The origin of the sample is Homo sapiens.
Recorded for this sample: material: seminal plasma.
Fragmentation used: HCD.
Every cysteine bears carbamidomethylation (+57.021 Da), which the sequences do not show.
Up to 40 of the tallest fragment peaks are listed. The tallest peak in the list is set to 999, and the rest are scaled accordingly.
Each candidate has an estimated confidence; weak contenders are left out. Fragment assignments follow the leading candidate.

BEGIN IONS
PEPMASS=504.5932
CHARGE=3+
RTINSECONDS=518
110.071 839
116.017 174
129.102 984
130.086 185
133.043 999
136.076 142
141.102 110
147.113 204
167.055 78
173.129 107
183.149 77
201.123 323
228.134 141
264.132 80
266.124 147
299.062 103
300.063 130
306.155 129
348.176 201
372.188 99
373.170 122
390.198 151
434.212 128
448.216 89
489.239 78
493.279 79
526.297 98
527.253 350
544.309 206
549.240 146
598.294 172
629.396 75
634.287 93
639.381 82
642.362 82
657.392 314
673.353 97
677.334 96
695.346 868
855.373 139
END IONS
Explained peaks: imm(C(cam)) = 133.04, y1-H2O = 129.10, y6 = 695.35, imm(H) = 110.07, y4 = 527.25, int(SL) = 201.12, b6 = 657.39, b5 = 544.31, y1 = 147.11, y6++ = 348.18, y1-NH3 = 130.09, y5 = 598.29, y3 = 390.20, int(HQ) = 266.12, int(PAHQD) = 549.24, int(VQ) = 228.13, y7 = 855.37, int(PAH) = 306.16, int(PAHQ) = 434.21, y3-NH3 = 373.17, int(SL-CO) = 173.13, y3-H2O = 372.19, b5-H2O = 526.30, y6-H2O = 677.33, y11-NH3++ = 634.29, b6-H2O = 639.38, y4++ = 264.13, a6 = 629.40
Possible identities: {"KVQTSLCPAHQDK": "99%"}
Mass error: +1.0 ppm | Intensity explained: 86% | Bonds covered: 7 of 12 | Protein: Semenogelin-1 (SEMG1, P04279) | Measured neutral mass: 1510.758 Da